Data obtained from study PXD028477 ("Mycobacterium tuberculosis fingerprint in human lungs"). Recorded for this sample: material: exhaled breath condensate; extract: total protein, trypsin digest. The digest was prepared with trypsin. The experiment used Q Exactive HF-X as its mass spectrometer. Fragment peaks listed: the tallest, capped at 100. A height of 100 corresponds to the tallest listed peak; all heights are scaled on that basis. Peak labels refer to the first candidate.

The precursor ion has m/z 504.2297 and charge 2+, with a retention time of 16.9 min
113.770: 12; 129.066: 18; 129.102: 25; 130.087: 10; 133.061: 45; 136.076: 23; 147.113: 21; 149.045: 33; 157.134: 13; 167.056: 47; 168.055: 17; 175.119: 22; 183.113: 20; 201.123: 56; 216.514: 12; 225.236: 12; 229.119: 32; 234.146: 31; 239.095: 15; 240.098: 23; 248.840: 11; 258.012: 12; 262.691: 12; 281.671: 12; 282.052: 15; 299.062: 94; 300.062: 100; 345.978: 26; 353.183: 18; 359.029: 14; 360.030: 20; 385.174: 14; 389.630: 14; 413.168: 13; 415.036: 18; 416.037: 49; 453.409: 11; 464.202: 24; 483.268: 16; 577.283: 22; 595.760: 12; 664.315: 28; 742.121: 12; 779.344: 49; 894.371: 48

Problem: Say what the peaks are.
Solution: y1-H2O 129.102, y1-NH3 130.087, y1 147.113, a2 201.123, b2 229.119, y2 234.146, b4-H2O 413.168, y4 464.202, y5 577.283, y6 664.315, y7 779.344, y8 894.371

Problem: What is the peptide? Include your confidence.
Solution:
  LDDSIDDSK (firm, 99%)

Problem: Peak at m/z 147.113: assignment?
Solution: The ion at m/z 147.113 is y1, corresponding to the last residue (K), charge 1+.

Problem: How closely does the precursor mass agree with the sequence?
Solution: The calculated m/z comes out at 504.2300, for an error of -0.6 ppm.

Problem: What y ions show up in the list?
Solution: y1, y2, y4, y5, y6, y7 and y8.